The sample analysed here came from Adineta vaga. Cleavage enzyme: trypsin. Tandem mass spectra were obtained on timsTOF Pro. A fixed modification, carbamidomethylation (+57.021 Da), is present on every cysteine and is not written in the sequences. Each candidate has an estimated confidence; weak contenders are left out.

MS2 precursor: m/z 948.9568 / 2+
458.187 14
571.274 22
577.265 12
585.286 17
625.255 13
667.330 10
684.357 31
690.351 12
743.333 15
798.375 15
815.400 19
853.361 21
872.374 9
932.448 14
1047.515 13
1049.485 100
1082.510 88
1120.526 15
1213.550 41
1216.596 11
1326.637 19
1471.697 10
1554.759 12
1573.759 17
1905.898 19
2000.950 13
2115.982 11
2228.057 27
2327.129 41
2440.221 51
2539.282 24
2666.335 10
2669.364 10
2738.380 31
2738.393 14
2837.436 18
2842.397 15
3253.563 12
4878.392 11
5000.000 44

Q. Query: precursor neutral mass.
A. Take the m/z, subtract 1.00728, multiply what remains by 2, and you get 1895.899 Da.

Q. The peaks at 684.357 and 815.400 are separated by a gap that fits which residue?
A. A residue mass of 131.040, that of methionine (M), matches the observed gap of 131.043.

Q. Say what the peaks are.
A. 458.187 b4, 571.274 b5, 667.330 b6-NH3, 684.357 b6, 743.333 y5, 798.375 b7-NH3, 815.400 b7, 872.374 y6, 1082.510 y8, 1213.550 y9, 1326.637 y10, 1554.759 y12

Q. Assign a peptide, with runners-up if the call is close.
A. VENDLLMPLENFCFR
Posterior probability: 0.99

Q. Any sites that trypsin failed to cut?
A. None.